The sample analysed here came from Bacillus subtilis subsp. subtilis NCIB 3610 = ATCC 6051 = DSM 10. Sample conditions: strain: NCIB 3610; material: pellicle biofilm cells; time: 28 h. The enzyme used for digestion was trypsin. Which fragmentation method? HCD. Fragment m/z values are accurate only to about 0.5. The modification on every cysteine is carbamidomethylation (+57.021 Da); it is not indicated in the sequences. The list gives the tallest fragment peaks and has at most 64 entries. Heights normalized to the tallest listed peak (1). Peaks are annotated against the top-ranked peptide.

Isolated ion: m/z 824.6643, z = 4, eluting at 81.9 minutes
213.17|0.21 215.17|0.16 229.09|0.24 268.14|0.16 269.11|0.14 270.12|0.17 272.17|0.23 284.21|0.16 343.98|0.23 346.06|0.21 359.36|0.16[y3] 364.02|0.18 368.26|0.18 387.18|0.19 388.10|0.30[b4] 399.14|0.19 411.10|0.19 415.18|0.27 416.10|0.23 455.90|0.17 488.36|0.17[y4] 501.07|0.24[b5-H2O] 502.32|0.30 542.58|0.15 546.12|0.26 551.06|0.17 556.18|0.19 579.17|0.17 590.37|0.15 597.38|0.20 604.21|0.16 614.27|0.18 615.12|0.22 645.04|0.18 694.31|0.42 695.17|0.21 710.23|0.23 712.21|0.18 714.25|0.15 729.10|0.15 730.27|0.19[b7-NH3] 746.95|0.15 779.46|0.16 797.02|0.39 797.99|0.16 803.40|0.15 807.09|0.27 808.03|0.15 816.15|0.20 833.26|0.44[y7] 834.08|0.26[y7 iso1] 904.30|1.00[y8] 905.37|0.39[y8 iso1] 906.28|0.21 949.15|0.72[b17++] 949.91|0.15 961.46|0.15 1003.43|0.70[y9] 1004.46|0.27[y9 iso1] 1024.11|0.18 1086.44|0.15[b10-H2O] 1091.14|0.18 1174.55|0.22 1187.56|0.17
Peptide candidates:
1. NGDTMDIDEIVQHLSIDLLGIVADDDEVIK	fairly confident, 90%
Monoisotopic mass: 3294.6177 Da
Bonds covered: 7 of 29
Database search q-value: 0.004
Protein match: Septum site-determining protein MinD (minD, Q01464)
Residues: 183-212
Protein's organism: Bacillus subtilis
Neutral mass: 3294.628 Da
Residues whose order the peaks leave open: N1-T4, M5-D17, L18-I21, V28-K30